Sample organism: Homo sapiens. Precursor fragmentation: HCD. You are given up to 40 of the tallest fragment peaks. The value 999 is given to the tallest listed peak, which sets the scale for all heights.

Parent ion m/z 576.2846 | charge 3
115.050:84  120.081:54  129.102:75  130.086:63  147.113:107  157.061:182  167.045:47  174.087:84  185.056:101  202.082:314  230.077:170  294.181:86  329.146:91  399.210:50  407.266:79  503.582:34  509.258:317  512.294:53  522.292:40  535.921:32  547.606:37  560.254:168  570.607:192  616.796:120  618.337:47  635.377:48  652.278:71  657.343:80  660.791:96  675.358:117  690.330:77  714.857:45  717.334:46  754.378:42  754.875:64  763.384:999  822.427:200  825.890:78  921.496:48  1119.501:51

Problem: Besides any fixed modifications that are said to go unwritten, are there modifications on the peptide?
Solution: Yes; carbamidomethylation on C7.

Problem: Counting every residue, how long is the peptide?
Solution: Number of residues: 14.

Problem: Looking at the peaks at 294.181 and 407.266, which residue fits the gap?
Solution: The spacing comes out at 113.085. That corresponds to leucine or isoleucine (L/I), residue mass 113.084.

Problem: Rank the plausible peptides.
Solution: SNPDRPC(cam)HQIDLFK
Certainty: 99%
Not ruled out: none

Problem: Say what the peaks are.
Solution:
- y(12)^2, 763.384
- y(12)^3, 509.258
- b(2), 202.082
- p-NH3^3, 570.607
- y(1), 147.113
- b(2)-NH3, 185.056
- b(11)^2, 660.791
- y(2), 294.181
- a(2), 174.087
- y(10)^2, 657.343
- y(3), 407.266
- y(1)-H2O, 129.102
- b(11)-NH3^2, 652.278
- y(12)-NH3^2, 754.875
- y(1)-NH3, 130.086
- imm. F, 120.081
- y(5), 635.377
- b(12)^2, 717.334
- y(11)^2, 714.857
- y(12)-H2O^2, 754.378
- y(4), 522.292